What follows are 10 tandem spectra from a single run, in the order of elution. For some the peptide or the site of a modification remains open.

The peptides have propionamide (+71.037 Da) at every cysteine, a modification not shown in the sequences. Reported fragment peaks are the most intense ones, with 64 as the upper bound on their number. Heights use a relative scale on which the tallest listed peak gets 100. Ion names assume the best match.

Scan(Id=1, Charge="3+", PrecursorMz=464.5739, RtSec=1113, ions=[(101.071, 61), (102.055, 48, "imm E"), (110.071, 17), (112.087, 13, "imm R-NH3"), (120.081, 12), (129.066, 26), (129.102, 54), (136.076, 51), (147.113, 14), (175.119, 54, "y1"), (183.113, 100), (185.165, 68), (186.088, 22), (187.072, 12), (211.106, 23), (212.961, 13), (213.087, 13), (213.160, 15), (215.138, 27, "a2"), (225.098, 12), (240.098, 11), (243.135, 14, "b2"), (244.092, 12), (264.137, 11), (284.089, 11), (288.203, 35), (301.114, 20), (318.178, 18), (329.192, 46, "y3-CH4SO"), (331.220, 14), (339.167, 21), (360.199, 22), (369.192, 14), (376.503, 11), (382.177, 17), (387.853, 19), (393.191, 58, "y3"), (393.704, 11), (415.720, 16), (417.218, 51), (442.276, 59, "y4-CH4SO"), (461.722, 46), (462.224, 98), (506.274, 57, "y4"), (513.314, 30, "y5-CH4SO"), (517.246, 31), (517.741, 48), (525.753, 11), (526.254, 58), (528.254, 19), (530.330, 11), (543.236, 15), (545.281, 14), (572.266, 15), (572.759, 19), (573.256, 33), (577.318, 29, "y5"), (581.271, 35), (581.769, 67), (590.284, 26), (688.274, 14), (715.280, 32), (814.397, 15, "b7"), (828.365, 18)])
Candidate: LEKAENEALAM[Oxidation]R as its M+1 isotope
Certainty: likely
Alternatives: -

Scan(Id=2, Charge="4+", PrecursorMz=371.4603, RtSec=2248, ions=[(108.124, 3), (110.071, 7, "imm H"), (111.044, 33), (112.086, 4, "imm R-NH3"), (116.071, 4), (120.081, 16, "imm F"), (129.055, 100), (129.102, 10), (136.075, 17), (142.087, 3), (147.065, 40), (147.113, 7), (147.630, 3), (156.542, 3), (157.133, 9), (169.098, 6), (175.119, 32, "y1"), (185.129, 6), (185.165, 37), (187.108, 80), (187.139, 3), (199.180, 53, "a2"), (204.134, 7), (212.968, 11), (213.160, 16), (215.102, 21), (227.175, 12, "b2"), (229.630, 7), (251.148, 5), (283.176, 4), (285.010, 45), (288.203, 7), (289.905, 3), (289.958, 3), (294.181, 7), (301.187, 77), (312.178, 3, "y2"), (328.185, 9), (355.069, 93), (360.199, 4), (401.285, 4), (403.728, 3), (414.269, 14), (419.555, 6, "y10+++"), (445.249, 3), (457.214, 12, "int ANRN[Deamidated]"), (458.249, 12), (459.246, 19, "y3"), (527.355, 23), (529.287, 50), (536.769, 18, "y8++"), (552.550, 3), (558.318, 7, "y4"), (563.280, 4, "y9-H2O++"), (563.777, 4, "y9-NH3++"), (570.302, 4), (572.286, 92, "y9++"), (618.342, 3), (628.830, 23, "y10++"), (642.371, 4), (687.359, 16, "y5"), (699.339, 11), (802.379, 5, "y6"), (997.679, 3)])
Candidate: ILLANRN[Deamidated]EVFHR
Certainty: very likely
Alternatives: ILLAN[Deamidated]RNEVFHR [long shot]
Calculated mass: 1481.8103 Da
Residues whose order the peaks leave open: N5-R6

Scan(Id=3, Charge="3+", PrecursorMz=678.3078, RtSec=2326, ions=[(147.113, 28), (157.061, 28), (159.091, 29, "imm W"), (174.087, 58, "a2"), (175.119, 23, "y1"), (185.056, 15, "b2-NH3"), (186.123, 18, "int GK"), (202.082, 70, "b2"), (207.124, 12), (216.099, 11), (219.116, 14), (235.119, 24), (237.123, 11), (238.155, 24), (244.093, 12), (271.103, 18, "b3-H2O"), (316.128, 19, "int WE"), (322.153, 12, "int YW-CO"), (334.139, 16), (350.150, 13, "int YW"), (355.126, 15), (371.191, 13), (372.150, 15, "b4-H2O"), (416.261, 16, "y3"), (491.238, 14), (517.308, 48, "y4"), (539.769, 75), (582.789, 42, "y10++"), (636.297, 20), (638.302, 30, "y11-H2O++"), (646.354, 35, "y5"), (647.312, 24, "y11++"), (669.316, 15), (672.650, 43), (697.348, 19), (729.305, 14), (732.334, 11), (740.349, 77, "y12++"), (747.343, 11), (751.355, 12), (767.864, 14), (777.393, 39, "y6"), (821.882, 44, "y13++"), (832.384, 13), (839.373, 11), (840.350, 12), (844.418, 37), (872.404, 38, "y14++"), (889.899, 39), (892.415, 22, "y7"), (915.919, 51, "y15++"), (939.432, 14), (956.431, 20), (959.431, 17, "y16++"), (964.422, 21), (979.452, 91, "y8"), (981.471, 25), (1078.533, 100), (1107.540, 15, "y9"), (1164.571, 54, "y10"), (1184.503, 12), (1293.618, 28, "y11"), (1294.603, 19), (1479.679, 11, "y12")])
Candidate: NSSTYWEGKSDMETLQR as its M+1 isotope
Certainty: near certain
Alternatives: -
Calculated mass: 2030.9004 Da
Residues whose order the peaks leave open: L15-Q16

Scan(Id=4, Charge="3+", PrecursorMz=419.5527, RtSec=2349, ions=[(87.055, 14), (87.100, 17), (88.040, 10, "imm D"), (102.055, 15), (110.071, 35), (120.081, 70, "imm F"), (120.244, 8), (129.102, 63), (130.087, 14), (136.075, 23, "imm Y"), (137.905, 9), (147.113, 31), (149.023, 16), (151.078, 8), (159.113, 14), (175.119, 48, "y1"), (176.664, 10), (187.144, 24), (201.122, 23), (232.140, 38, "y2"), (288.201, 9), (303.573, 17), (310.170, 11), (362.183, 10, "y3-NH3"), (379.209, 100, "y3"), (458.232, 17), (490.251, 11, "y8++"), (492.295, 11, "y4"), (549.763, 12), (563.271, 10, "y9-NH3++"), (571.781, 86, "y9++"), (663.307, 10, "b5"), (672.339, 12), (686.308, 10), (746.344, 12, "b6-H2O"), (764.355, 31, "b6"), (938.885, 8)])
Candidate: IYRDDTLFGR as its M+1 isotope
Certainty: near certain
Alternatives: -
Calculated mass: 1254.6357 Da
Residues whose order the peaks leave open: R3-D5

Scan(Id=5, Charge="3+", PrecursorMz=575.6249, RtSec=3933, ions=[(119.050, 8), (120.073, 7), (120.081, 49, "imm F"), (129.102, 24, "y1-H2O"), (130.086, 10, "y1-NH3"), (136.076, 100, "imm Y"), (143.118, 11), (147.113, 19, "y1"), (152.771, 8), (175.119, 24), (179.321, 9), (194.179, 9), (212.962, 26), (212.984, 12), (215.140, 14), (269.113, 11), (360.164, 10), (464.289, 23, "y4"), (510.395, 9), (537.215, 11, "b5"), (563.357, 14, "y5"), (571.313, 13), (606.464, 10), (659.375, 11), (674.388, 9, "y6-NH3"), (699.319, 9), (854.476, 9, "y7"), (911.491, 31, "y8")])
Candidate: FGNAM[Oxidation]LYGYQVGLFK as its M+1 isotope
Certainty: very likely
Alternatives: -
Calculated mass: 1722.8440 Da
Residues whose order the peaks leave open: F1-M5, L6-Y7, Y9-Q10, G12-F14

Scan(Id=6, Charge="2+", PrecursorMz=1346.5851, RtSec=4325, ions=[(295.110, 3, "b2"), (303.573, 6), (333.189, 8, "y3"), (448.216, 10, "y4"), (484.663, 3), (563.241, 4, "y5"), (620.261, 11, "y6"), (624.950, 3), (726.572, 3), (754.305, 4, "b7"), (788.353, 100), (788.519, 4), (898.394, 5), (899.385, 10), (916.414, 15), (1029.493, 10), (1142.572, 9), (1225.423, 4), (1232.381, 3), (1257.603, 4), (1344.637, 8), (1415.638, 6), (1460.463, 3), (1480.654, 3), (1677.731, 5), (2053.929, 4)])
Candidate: M[Oxidation]FSSGIDLMDMASDLLQ[Deamidated]PTGDDSAR as its M+2 isotope
Certainty: likely
Alternatives: M[Oxidation]FSSGIDLMDMASDLLQPTGDDSAR as its M+3 isotope [long shot]

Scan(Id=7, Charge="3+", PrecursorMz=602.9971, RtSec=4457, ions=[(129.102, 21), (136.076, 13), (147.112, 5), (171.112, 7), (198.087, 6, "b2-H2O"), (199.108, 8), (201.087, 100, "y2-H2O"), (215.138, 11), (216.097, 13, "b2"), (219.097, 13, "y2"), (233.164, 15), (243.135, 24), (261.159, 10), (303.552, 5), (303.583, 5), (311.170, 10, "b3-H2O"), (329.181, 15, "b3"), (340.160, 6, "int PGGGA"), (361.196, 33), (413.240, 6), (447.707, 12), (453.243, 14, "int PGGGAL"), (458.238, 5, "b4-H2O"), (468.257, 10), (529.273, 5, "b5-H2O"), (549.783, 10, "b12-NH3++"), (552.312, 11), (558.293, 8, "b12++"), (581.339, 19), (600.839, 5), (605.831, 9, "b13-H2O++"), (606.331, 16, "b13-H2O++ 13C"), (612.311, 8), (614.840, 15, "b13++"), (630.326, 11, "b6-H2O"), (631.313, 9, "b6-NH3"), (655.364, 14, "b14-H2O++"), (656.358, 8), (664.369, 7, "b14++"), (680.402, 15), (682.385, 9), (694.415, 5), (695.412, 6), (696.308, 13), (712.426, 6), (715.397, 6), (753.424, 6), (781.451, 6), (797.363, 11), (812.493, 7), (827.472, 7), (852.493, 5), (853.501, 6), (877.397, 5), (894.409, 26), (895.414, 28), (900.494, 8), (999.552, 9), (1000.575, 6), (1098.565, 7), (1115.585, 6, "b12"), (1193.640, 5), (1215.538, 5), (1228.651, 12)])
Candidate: QSLFATKPGGGALVFLEA as its M+1 isotope
Certainty: very likely
Alternatives: -
Calculated mass: 1804.9723 Da
Residues whose order the peaks leave open: Q1-S2, F4-A12, F15-L16, E17-A18

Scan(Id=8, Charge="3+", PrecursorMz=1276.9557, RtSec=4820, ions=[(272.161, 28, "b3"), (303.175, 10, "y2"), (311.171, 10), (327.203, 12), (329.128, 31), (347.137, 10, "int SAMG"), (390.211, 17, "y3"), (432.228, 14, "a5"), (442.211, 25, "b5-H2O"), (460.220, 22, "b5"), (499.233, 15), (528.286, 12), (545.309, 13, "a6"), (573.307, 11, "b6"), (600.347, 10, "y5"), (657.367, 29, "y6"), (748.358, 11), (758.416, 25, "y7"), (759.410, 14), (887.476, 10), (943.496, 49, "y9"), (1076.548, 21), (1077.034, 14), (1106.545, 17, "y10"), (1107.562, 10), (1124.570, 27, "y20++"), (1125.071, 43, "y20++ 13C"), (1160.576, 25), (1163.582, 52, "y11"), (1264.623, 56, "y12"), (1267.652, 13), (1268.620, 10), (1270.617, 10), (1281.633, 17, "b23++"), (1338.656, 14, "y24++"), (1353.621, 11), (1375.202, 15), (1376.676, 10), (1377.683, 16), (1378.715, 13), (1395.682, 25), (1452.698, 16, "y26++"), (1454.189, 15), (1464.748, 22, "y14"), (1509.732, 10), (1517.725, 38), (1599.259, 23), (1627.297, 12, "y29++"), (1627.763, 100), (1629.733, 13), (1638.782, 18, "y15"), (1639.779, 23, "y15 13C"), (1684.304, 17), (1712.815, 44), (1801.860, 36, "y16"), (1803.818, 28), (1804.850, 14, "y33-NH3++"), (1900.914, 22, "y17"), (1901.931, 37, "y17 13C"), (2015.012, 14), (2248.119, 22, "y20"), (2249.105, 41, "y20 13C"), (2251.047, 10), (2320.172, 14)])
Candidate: LSAMGLGYEDIDEIAPHIVYCSITGYGQTGPLSQR as its M+3 isotope
Certainty: near certain
Alternatives: -
Calculated mass: 3824.8390 Da
Residues whose order the peaks leave open: L1-A3, M4-G5, G7-E9, D10-I11, D12-A15, P16-I18, S22-I23, G27-Q28, P31-L32, Q34-R35

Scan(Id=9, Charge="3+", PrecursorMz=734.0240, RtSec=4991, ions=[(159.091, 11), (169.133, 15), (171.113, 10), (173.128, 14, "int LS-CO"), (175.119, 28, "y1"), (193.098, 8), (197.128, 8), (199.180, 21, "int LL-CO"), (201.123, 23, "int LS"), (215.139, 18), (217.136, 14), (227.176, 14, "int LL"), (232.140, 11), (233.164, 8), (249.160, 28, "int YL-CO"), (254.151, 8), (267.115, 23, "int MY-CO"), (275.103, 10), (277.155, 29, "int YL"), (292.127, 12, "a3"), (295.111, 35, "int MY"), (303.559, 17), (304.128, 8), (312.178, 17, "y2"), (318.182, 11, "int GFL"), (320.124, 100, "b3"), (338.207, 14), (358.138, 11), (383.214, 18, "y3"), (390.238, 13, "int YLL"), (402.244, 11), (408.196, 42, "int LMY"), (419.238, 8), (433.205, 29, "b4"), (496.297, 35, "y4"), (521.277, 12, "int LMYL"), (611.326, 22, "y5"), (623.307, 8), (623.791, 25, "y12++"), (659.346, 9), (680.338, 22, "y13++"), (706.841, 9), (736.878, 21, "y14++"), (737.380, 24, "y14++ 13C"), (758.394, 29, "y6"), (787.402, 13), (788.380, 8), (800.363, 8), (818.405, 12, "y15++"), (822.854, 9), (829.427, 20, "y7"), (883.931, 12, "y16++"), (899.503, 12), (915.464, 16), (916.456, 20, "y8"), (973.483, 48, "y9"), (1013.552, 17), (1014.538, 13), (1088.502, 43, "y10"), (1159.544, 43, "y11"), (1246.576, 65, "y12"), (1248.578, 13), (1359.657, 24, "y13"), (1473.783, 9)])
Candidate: DGFLMYLLSADGSAFDLAHR as its M+1 isotope
Certainty: near certain
Alternatives: -
Calculated mass: 2198.0466 Da
Residues whose order the peaks leave open: D1-F3

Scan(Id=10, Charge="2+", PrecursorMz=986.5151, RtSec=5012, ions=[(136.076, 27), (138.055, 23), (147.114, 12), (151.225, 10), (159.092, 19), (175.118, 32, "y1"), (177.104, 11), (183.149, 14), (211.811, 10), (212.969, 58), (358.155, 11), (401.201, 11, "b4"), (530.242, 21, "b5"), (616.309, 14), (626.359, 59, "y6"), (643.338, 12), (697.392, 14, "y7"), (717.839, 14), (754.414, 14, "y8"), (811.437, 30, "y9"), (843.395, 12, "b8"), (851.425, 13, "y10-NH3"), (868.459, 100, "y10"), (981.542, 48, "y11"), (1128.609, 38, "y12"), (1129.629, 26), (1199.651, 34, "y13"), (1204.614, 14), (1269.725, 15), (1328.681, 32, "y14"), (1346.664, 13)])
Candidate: TALDELEAFLGGGAPSGPLR as its M+1 isotope
Certainty: near certain
Alternatives: -
Calculated mass: 1970.0109 Da
Residues whose order the peaks leave open: T1-D4, P15-L19

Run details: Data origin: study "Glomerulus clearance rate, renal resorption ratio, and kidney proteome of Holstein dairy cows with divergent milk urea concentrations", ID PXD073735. The sample was prepared from Bos taurus. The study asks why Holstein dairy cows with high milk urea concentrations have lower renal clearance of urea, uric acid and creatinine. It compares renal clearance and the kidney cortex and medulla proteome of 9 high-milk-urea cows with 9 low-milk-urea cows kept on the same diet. Experimental condition: strain: German Holstein; material: kidney cortex and medulla; medium: total mixed ration, 15% crude protein. Digestion: trypsin. MS instrument: Q Exactive HF.